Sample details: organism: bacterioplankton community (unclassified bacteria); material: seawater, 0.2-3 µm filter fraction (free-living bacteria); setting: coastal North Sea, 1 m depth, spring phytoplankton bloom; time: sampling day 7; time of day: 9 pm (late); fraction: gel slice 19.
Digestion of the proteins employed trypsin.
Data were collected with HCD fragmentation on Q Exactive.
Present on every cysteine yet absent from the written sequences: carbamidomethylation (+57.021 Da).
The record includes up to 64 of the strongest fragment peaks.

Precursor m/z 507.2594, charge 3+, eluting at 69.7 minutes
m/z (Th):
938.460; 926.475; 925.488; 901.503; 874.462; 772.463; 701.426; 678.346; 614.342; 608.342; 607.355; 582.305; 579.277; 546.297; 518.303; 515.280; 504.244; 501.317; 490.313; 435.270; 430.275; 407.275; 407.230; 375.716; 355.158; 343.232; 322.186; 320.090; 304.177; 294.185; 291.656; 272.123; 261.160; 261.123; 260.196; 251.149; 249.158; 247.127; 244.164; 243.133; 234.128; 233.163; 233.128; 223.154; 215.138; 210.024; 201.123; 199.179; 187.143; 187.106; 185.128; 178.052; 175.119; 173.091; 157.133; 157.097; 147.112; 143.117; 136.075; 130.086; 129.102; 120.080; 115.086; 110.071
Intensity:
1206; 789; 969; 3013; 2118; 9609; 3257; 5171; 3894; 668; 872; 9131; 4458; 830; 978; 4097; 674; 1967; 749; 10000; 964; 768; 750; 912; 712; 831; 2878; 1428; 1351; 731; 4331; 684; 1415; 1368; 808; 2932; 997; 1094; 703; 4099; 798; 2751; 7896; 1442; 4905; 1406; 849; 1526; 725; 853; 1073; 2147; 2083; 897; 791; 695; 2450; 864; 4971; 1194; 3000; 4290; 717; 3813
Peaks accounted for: 147.112 is y1 +K | 260.196 is y2 +L | 407.230 is y3 +M(ox) | 579.277 is y5 +GD | 678.346 is y6 +V | 938.460 is y8 +PY | 251.149 is b2 +HL | 322.186 is b3 +A | 435.270 is b4 +L | 582.305 is b5 +M(ox) | 291.656 is b5^2 | 129.102 is y1-H2O | 130.086 is y1-NH3 | 343.232 is y3-CH4SO | 504.244 is y4-H2O | 515.280 is y5-CH4SO | 874.462 is y8-CH4SO | 304.177 is b3-H2O | 518.303 is b5-CH4SO | 223.154 is a2 | 407.275 is a4 | 272.123 is int. VGD | 320.090 is int. GDM(ox) | 110.071 is immonium H | 136.075 is immonium Y
Assignment: HLALM(ox)PYVGDM(ox)LK
P(correct): 99%
Cleavages seen: 9 of 12 | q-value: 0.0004